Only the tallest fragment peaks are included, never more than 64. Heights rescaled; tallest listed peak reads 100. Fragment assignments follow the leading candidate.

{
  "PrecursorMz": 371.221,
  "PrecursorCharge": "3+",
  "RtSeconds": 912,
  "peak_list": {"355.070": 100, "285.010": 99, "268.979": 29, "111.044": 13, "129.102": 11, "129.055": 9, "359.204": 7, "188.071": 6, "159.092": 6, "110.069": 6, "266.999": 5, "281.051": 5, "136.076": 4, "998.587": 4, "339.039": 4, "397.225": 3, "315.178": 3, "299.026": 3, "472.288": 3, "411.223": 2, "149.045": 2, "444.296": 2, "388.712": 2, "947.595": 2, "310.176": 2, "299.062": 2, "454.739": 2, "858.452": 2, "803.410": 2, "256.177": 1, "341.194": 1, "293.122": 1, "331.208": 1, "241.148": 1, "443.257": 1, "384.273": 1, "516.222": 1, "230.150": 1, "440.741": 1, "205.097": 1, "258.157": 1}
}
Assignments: 310.176 is y2 +KY | 258.157 is b2 +RT | 359.204 is b3 +T | 472.288 is b4 +I | 341.194 is b3-H2O | 331.208 is a3 | 444.296 is a4 | 136.076 is imm Y
Possible identities: {"RTTITTKKY": "good, 90%"}
Mods: none; Monoisotopic mass: 1110.6397 Da; Cleavages seen: 4 of 8; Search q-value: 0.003; Source protein: Protein POF1B (POF1B, Q8WVV4); Position in protein: 543-551; Taxon: Homo sapiens

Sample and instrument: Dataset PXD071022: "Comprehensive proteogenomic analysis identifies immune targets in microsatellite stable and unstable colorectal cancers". organism=Homo sapiens. Sample details: material: primary tumor tissue (colon); clinical group: colorectal adenocarcinoma; extract: HLA class I peptides (W6/32 immunoprecipitation). Proteolytic digestion was not part of the sample preparation. Instrument used: Orbitrap Ascend.